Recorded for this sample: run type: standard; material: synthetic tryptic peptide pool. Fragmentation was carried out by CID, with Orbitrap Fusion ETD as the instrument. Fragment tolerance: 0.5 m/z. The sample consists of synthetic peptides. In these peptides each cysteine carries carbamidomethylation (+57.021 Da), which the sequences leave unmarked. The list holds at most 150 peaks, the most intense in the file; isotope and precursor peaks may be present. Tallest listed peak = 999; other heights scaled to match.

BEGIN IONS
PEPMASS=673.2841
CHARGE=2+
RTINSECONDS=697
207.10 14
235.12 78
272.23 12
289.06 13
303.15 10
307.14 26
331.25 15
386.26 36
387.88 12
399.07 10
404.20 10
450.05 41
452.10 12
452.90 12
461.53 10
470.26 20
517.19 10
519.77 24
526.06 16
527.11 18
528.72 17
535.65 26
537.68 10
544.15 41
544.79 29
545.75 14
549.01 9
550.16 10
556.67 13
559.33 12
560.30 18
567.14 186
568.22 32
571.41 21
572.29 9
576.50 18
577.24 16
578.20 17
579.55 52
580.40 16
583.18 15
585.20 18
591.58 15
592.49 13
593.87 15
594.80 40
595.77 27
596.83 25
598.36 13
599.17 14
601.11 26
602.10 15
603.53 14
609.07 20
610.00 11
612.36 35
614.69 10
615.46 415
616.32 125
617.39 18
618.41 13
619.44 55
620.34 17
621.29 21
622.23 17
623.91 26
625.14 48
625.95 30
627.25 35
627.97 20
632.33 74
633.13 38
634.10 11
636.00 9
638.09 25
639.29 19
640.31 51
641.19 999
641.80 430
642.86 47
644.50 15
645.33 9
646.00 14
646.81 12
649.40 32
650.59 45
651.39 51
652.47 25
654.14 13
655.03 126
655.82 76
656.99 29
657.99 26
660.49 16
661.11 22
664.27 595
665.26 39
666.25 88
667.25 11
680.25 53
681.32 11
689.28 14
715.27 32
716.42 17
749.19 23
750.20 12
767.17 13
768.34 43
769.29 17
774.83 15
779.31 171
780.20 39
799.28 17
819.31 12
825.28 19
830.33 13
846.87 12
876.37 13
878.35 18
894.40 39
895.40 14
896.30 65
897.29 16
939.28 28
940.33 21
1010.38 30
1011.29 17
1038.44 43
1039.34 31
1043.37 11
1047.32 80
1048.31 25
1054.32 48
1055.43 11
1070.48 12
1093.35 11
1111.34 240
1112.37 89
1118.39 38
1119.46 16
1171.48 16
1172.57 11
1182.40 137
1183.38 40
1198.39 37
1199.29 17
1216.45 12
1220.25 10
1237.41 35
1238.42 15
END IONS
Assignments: 450.05 [y3], 680.25 [y5], 779.31 [y6], 894.40 [y7], 1054.32 [y8], 1111.34 [y9], 1182.40 [y10], 235.12 [b2], 567.14 [b5], 666.25 [b6], 896.30 [b8], 749.19 [b7-H2O], 664.27 [precursor-H2O^2], 568.22 [b5 isotope], 667.25 [b6 isotope], 681.32 [y5 isotope], 750.20 [b7-H2O isotope], 780.20 [y6 isotope], 895.40 [y7 isotope], 897.29 [b8 isotope], 1055.43 [y8 isotope], 1112.37 [y9 isotope], 1183.38 [y10 isotope]
Sequences that fit: {"(+26)-HAGCDVTEM(ox)QR": "moderate"}
Neutral mass: 1344.554 Da